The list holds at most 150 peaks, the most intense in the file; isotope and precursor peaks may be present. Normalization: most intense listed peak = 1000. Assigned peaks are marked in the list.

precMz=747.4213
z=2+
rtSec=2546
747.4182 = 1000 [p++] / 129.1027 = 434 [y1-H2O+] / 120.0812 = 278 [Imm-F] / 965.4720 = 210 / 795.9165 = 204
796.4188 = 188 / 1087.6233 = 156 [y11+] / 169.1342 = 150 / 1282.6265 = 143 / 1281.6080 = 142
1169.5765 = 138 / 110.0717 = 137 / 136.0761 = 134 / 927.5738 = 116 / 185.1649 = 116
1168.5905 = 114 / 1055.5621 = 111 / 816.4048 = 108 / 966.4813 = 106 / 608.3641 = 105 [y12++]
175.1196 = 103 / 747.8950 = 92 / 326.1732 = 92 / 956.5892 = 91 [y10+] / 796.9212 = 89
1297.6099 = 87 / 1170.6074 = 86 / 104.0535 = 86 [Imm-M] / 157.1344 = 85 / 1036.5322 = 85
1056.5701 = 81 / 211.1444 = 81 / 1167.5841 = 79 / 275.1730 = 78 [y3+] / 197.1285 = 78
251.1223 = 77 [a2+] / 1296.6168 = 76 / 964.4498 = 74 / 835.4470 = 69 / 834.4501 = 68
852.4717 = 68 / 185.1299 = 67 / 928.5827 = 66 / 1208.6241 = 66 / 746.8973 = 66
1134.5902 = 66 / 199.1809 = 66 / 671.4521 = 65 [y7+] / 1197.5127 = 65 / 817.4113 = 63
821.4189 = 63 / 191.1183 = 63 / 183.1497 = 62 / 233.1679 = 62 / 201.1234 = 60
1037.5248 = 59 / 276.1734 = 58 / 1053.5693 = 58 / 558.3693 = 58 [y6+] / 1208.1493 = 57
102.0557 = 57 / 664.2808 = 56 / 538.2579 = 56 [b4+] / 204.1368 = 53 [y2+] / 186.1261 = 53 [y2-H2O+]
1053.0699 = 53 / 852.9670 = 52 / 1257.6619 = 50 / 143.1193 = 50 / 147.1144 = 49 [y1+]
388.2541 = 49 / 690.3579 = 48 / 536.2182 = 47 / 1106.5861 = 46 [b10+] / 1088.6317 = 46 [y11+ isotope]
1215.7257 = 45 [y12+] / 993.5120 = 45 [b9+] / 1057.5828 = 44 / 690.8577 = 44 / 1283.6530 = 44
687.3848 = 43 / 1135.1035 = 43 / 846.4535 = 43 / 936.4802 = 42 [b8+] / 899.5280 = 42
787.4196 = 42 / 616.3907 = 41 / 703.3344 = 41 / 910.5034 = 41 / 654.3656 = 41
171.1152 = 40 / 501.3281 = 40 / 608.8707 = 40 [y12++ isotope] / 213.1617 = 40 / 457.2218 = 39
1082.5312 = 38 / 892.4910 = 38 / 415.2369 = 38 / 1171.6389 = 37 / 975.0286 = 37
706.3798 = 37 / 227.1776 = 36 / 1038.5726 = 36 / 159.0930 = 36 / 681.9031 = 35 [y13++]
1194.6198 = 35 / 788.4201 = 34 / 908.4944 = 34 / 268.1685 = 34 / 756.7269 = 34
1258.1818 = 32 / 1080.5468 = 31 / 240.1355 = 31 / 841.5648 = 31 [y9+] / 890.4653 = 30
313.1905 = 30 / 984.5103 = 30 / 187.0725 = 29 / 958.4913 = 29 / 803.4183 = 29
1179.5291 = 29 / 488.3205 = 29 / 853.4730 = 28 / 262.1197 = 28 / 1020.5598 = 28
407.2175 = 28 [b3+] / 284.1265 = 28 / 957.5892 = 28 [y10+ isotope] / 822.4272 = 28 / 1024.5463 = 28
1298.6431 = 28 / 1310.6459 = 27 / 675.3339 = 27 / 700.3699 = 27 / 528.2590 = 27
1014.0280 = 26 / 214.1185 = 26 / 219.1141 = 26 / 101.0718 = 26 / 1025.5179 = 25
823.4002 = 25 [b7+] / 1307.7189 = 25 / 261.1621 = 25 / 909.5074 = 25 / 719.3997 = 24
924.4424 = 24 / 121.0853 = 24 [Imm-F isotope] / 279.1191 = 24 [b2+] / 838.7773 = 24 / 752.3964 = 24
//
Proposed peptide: MFKMDAVLGLIAGK 99%
Molecular formula: C68H116N16O17S2
Theoretical neutral mass: 1492.8146 Da
Error: +9.0 ppm
Bonds covered: 12 of 13
Measured neutral mass: 1492.828 Da
Order taken from the database: A6-V7

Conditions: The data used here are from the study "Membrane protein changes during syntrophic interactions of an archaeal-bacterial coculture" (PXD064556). Organisms in this study: Nitratidesulfovibrio vulgaris str. Hildenborough and Methanococcus maripaludis S2. Conditions of this sample: material: whole cells; medium: CCMA medium, anaerobic, 37 °C; time: stationary phase. Peptides were generated by digestion with trypsin. The measurements used Orbitrap Exploris 480 as the mass spectrometer and HCD for fragmentation.